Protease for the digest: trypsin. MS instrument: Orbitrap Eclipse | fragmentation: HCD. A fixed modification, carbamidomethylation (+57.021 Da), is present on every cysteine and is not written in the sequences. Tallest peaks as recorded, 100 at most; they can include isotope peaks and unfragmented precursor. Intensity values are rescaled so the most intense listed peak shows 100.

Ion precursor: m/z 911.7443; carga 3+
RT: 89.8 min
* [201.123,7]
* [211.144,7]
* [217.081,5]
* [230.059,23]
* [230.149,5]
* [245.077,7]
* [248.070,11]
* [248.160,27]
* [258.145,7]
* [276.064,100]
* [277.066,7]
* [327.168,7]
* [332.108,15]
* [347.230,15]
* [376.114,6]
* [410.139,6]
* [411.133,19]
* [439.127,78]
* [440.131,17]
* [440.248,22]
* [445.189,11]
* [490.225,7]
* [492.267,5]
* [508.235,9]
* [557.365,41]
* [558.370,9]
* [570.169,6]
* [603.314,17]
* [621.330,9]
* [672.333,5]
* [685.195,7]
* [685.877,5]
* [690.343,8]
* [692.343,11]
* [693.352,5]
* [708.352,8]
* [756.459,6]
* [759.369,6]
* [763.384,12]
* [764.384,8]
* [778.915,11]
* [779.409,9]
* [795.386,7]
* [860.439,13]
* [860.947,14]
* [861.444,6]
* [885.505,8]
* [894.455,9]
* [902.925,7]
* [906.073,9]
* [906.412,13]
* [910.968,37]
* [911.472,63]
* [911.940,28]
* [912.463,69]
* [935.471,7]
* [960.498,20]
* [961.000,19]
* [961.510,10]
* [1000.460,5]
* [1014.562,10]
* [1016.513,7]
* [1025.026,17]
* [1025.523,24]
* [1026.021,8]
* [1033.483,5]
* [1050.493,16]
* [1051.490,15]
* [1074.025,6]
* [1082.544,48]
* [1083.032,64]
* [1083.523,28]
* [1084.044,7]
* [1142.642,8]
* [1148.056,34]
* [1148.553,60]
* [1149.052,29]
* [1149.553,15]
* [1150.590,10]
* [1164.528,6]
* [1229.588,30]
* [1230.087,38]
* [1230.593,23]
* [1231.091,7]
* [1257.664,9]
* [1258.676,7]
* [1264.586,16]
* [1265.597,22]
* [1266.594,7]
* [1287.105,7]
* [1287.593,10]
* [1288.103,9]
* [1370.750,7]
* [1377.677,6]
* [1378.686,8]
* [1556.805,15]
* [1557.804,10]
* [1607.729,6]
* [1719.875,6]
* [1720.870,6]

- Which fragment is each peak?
  248.16 y2 +TK | 347.23 y3 +V | 557.37 y5 +PI | 756.46 y7 +AQ | 885.51 y8 +E | 1014.56 y9 +E | 1142.64 y10 +K | 1257.66 y11 +D | 1370.75 y12 +L | 685.88 y12 2+ | 1556.81 y14 +GE | 778.92 y14 2+ | 1719.88 y15 +Y | 860.44 y15 2+ | 960.50 y17 2+ +VT | 1025.03 y18 2+ +E | 1082.54 y19 2+ +D | 1148.06 y20 2+ +M | 1229.59 y21 2+ +Y | 1287.11 y22 2+ +D | 276.06 b2 +CD | 439.13 b3 +Y | 570.17 b4 +M | 685.20 b5 +D | 230.15 y2-H2O | 1016.51 y18-NH3 2+ | 1074.03 y19-NH3 2+ | 248.07 a2 | 411.13 a3 | 906.07 precursor-NH3 3+ | 201.12 internal-VT | 211.14 internal-PI | 217.08 internal-DE-CO | 245.08 internal-DE | 258.15 internal-KE | 376.11 internal-MDE | 410.14 internal-DYM | 277.07 b2 isotope | 440.13 b3 isotope | 558.37 y5 isotope | 860.95 y15 2+ isotope | 861.44 y15 2+ 2nd isotope | 906.41 precursor-NH3 3+ isotope | 961.00 y17 2+ isotope | 961.51 y17 2+ 2nd isotope | 1025.52 y18 2+ isotope | 1026.02 y18 2+ 2nd isotope | 1148.55 y20 2+ isotope | 1149.05 y20 2+ 2nd isotope | 1149.55 y20 2+ 3rd isotope | 1230.09 y21 2+ isotope | 1230.59 y21 2+ 2nd isotope | 1231.09 y21 2+ 3rd isotope | 1258.68 y11 isotope | 1557.80 y14 isotope | 1720.87 y15 isotope

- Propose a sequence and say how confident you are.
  {"CDYMDEVTYGELDKEEAQPIVTK": "99%"}

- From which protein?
  Heterogeneous nuclear ribonucleoprotein U-like protein 2 (Hnrnpul2, A0A8C2MC73), residues 600 to 622; number of other genes with the same peptide: 2.

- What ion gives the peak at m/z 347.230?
  Ion y3 is the peak at m/z 347.230: the last 3 residues (VTK), charge 1+.

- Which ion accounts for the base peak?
  Ion b2 is the peak at m/z 276.064: the first 2 residues (CD), charge 1+.

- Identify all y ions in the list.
  y2, y3, y5, y7, y8, y9, y10, y11, y12, y14, y15, y17, y18, y19, y20, y21 and y22.